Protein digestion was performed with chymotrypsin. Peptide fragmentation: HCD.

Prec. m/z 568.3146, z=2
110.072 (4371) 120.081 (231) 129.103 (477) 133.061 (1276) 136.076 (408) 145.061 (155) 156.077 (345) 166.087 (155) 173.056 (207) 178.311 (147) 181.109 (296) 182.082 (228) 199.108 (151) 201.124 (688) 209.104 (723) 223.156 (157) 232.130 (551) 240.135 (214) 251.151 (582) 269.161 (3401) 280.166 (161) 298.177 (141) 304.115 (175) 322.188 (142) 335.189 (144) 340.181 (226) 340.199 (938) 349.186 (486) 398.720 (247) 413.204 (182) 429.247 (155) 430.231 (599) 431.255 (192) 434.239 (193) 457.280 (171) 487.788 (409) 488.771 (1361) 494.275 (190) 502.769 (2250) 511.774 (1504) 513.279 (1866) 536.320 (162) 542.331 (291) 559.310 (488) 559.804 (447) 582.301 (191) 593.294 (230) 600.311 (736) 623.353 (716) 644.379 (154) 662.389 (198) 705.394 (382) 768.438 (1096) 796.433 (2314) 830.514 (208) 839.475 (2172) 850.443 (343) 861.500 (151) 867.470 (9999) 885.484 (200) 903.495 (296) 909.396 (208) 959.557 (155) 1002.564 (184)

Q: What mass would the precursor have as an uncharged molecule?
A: A neutral mass of 1134.615 Da follows from (m/z − 1.00728) × 2.

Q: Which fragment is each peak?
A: 269.16 (y2), 340.20 (y3), 536.32 (y5), 623.35 (y6), 513.28 (b4), 600.31 (b5), 349.19 (b6(2+)), 796.43 (b7), 398.72 (b7(2+)), 867.47 (b8), 434.24 (b8(2+)), 502.77 (b9(2+)), 251.15 (y2-18), 322.19 (y3-18), 582.30 (b5-18), 340.18 (b6-18(2+)), 850.44 (b8-17), 768.44 (a7), 839.48 (a8), 559.31 (precursor-18(2+)), 559.80 (precursor-17(2+)), 181.11 (internal-AH-28), 209.10 (internal-AH), 110.07 (imm H)

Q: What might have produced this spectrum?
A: RIQDSPVAHL (secure)

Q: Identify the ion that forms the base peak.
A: Peak at m/z 867.470, assigned b8: the first 8 residues (RIQDSPVA), charge 1+.

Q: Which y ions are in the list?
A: y2, y3, y5 and y6.

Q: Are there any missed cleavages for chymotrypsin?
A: Missed cleavages: none.

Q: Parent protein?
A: Protocadherin-12 (PCDH12, Q9NPG4), residues 498 to 507.